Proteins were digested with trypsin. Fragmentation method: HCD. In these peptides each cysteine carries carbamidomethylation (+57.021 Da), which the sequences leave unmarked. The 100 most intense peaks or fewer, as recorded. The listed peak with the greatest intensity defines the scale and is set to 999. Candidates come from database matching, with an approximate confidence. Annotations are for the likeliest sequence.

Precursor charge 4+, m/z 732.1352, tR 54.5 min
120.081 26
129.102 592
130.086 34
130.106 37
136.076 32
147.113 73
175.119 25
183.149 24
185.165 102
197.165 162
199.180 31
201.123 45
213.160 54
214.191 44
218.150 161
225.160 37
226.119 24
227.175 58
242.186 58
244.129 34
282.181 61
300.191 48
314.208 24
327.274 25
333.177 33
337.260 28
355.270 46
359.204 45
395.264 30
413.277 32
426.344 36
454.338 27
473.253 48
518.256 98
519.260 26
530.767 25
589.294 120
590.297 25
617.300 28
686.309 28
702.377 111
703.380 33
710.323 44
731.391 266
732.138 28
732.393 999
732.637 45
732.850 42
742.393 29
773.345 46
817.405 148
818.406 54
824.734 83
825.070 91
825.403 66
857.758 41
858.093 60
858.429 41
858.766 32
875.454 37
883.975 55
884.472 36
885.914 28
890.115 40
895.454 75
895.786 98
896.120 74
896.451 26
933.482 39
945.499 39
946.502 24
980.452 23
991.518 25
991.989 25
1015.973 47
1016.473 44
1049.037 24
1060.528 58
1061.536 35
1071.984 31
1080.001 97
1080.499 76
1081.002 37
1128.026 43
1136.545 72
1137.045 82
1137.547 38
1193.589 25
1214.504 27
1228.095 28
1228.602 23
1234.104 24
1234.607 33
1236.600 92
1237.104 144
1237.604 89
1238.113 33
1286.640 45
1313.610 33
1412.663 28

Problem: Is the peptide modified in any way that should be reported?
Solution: Nope.

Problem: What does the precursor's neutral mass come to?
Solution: 2924.512 Da, i.e. (m/z − 1.00728) × 4.

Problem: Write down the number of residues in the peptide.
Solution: A total of 27 residues.

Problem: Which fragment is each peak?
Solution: y1 (147.113); y2 (218.150); y3 (333.177); y5 (518.256); y6 (589.294); y7 (702.377); y8 (817.405); y9 (945.499); y9++ (473.253); y10 (1060.528); y10++ (530.767); y18++ (980.452); y19++ (1015.973); y20++ (1080.001); y21++ (1136.545); y23++ (1236.600); y23+++ (824.734); y24+++ (857.758); y25+++ (895.454); b2 (242.186); b3 (355.270); b4 (454.338); b16++ (883.975); y1-H2O (129.102); y1-NH3 (130.086); y2-NH3 (201.123); y21-NH3++ (1128.026); y23-NH3++ (1228.095); b2-NH3 (225.160); b3-H2O (337.260); b16-NH3++ (875.454); a2 (214.191); a3 (327.274); a4 (426.344); p++++ (732.138); LV-CO internal (185.165); IL-CO internal (199.180); LV internal (213.160); IL internal (227.175); DK internal (244.129); LVS-H2O internal (282.181); LVS internal (300.191); SLL internal (314.208); ILVS internal (413.277); y1-H2O isotope (130.106); y5 isotope (519.260); y6 isotope (590.297); y7 isotope (703.380); y8 isotope (818.406); y23+++ isotope (825.070); y23+++ 2nd isotope (825.403); y24+++ isotope (858.093); y24+++ 2nd isotope (858.429); y24+++ 3rd isotope (858.766); b16++ isotope (884.472); y25+++ isotope (895.786); y25+++ 2nd isotope (896.120); y25+++ 3rd isotope (896.451); y9 isotope (946.502); y19++ isotope (1016.473); y10 isotope (1061.536); y20++ isotope (1080.499); y20++ 2nd isotope (1081.002); y21++ isotope (1137.045); y21++ 2nd isotope (1137.547); y23-NH3++ isotope (1228.602); y23++ isotope (1237.104); y23++ 2nd isotope (1237.604); y23++ 3rd isotope (1238.113)

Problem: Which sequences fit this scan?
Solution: KILVSLLQANRNEGDDVDKDLAGQDAK
Chance of being right: 99%

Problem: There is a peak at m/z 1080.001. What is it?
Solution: The peak at m/z 1080.001 is y20++: the last 20 residues (QANRNEGDDVDKDLAGQDAK), charge 2+.

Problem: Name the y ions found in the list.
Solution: y1, y2, y3, y5, y6, y7, y8, y9, y10, y18, y19, y20, y21, y23, y24 and y25.

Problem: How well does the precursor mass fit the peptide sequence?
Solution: The mass error is -2.9 ppm, as the calculated m/z is 732.1374.